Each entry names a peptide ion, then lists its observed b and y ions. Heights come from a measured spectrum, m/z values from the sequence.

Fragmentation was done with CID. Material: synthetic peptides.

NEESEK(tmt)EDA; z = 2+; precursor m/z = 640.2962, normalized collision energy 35
538.259: 999 (b7 2+)
907.457: 828 (y6)
595.772: 816 (b8 2+)
691.382: 585 (y4)
1036.500: 585 (y7)
946.468: 487 (b6)
244.093: 451 (b2)
473.738: 366 (b6 2+)
583.275: 353 (y8 2+)
373.135: 329 (b3)
820.425: 292 (y5)
460.167: 183 (b4)
518.753: 183 (y7 2+)
589.210: 183 (b5)
1075.510: 134 (b7)
334.124: 97 (y3)
454.232: 85 (y6 2+)
205.082: 37 (y2)
346.195: 37 (y4 2+)

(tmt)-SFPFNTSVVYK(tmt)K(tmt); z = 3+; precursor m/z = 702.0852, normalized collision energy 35
820.992: 999 (y10 2+)
896.597: 424 (y3)
894.527: 363 (y11 2+)
864.990: 348 (b11 2+)
464.271: 333 (b2)
498.336: 333 (y4 2+)
995.665: 288 (y4)
822.435: 242 (b5)
376.276: 227 (y1)
448.802: 197 (y3 2+)
733.534: 197 (y2)
317.202: 166 (b1)
591.387: 151 (y6 2+)
547.871: 121 (y5 2+)
708.392: 106 (b4)
641.910: 91 (y7 2+)
772.466: 91 (y9 2+)
1010.514: 76 (b7)
1109.583: 76 (b8)
1208.651: 76 (b9)
1094.734: 61 (y5)
1181.766: 61 (y6)
923.482: 45 (b6)
367.270: 30 (y2 2+)
561.323: 30 (b3)
1282.813: 30 (y7)
1371.715: 30 (b10)

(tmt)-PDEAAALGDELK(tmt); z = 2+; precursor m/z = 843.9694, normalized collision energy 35
618.402: 999 (y3)
1069.536: 999 (b9)
784.404: 955 (b6)
442.250: 821 (b2)
790.451: 733 (y5)
1245.689: 644 (y10)
713.367: 555 (b5)
571.292: 488 (b3)
642.330: 466 (b4)
897.488: 444 (b7)
1116.646: 422 (y9)
974.572: 355 (y7)
1045.609: 333 (y8)
903.535: 311 (y6)
1198.579: 311 (b10)
376.276: 289 (y1)
489.360: 289 (y2)
1311.663: 222 (b11)
733.429: 155 (y4)
680.862: 133 (y11 2+)
954.509: 111 (b8)
1360.716: 67 (y11)
523.308: 44 (y8 2+)
623.348: 44 (y10 2+)
327.223: 22 (b1)

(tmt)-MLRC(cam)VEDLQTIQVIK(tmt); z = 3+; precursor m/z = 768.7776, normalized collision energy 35
858.952: 999 (b12 2+)
567.286: 863 (b7 2+)
716.487: 839 (y4)
687.857: 728 (b9 2+)
908.487: 666 (b13 2+)
738.381: 592 (b10 2+)
489.360: 579 (y2)
588.428: 432 (y3)
794.923: 419 (b11 2+)
376.276: 370 (y1)
965.029: 271 (b14 2+)
829.571: 173 (y5)
1171.761: 173 (y8)
930.619: 160 (y6)
623.828: 99 (b8 2+)
509.772: 86 (b6 2+)
757.953: 74 (y11 2+)
1133.564: 49 (b7)
1246.649: 49 (b8)
708.419: 37 (y10 2+)
916.019: 37 (y13 2+)
972.561: 37 (y14 2+)
1018.538: 37 (b6)
1058.677: 37 (y7)
1374.707: 37 (b9)
1475.755: 37 (b10)
474.295: 25 (b2)
630.396: 25 (b3)
643.898: 25 (y9 2+)
889.495: 25 (b5)
1588.839: 25 (b11)
395.717: 12 (b4 2+)
445.251: 12 (b5 2+)
529.842: 12 (y7 2+)
790.427: 12 (b4)

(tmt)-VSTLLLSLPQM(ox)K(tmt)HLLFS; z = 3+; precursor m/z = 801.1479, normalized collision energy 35
673.379: 999 (y9 2+)
743.486: 736 (b5)
773.437: 473 (y11 2+)
943.603: 473 (b7)
630.402: 421 (b4)
893.549: 421 (b12 2+)
856.570: 368 (b6)
1345.750: 368 (y9)
729.921: 316 (y10 2+)
1281.798: 263 (b10)
616.345: 158 (y5)
1056.687: 158 (b8)
973.603: 105 (y6)
329.239: 53 (b1)
517.318: 53 (b3)
829.979: 53 (y12 2+)
943.063: 53 (y14 2+)
962.079: 53 (b13 2+)
1037.103: 53 (y16 2+)
1120.639: 53 (y7)

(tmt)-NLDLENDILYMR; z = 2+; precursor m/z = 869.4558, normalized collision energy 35
695.391: 999 (y5)
1043.521: 889 (b7)
572.324: 869 (b3)
1166.587: 809 (y9)
814.451: 250 (b5)
1281.614: 200 (y10)
924.461: 180 (y7)
344.213: 160 (b1)
1156.605: 160 (b8)
1269.689: 150 (b9)
457.297: 140 (b2)
685.408: 110 (b4)
1053.503: 100 (y8)
810.418: 90 (y6)
1394.698: 90 (y11)
1563.793: 80 (b11)
582.307: 70 (y4)
1432.752: 70 (b10)
469.223: 50 (y3)
928.494: 50 (b6)
697.853: 20 (y11 2+)
583.797: 10 (y9 2+)

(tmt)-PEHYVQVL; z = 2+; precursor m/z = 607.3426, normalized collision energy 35
492.261: 999 (b6 2+)
541.795: 709 (b7 2+)
855.456: 150 (b5)
428.232: 90 (b5 2+)
378.698: 60 (b4 2+)
593.324: 50 (b3)
756.388: 50 (b4)
983.515: 30 (b6)
359.229: 20 (y3)
456.266: 10 (b2)

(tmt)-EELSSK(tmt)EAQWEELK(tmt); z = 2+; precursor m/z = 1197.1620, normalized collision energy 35
1132.620: 999 (y7)
1261.704: 719 (b7)
1018.059: 549 (y13 2+)
953.538: 460 (y12 2+)
1460.800: 420 (b9)
933.524: 400 (y5)
952.986: 400 (b12 2+)
618.402: 320 (y3)
489.360: 310 (y2)
1904.964: 300 (b12)
1009.528: 290 (b13 2+)
1775.922: 290 (b11)
376.276: 260 (y1)
1332.741: 250 (b8)
888.464: 240 (b11 2+)
1906.069: 240 (y12)
488.255: 220 (b2)
896.996: 220 (y11 2+)
747.445: 200 (y4)
730.904: 170 (b9 2+)
1618.921: 170 (y9)
1061.583: 150 (y6)
1646.879: 150 (b10)
1705.953: 150 (y10)
1792.984: 150 (y11)
601.339: 140 (b3)
853.480: 140 (y10 2+)
809.964: 110 (y9 2+)
688.371: 100 (b4)
823.943: 100 (b10 2+)
359.213: 50 (b1)
775.404: 50 (b5)
666.874: 40 (b8 2+)
631.335: 30 (y8 2+)
566.814: 20 (y7 2+)

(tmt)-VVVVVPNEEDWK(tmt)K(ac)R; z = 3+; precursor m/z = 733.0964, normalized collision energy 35
444.784: 999 (y4 2+)
935.025: 989 (y13 2+)
626.444: 629 (b4)
885.491: 519 (y12 2+)
835.957: 440 (y11 2+)
566.819: 420 (y6 2+)
725.512: 420 (b5)
527.375: 410 (b3)
1012.085: 390 (b13 2+)
329.239: 330 (b1)
786.423: 330 (y10 2+)
927.032: 310 (b12 2+)
1472.770: 290 (y9)
428.307: 280 (b2)
736.888: 270 (y9 2+)
502.298: 260 (y5 2+)
1309.720: 240 (b10)
936.608: 220 (b7)
888.562: 190 (y4)
345.224: 80 (y2)
702.482: 70 (y3)
1003.589: 70 (y5)
1065.651: 60 (b8)
631.341: 50 (y7 2+)
1132.631: 50 (y6)
688.362: 40 (y8 2+)
1194.693: 40 (b9)
1261.674: 40 (y7)
1571.838: 30 (y10)
351.745: 20 (y3 2+)
1670.906: 20 (y11)
822.565: 10 (b6)

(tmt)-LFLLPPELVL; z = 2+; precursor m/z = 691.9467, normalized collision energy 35
716.491: 999 (b4)
667.403: 856 (y6)
473.297: 257 (y4)
1152.723: 143 (b8)
570.350: 86 (y5)
1039.639: 86 (b7)
603.407: 57 (b3)
780.487: 57 (y7)
231.170: 29 (y2)
1040.639: 29 (y9)

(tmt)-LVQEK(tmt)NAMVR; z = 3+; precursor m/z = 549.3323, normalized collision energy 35
686.905: 999 (b8 2+)
621.385: 789 (b7 2+)
736.439: 759 (b9 2+)
652.371: 460 (y9 2+)
585.866: 350 (b6 2+)
474.287: 320 (y6 2+)
528.845: 300 (b5 2+)
343.254: 160 (b1)
699.424: 160 (b4)
175.119: 150 (y1)
442.323: 150 (b2)
602.837: 130 (y8 2+)
476.265: 80 (y4)
538.808: 80 (y7 2+)
570.381: 70 (b3)
590.308: 50 (y5)
405.228: 40 (y3)
274.187: 20 (y2)
203.118: 10 (y3 2+)
947.566: 10 (y6)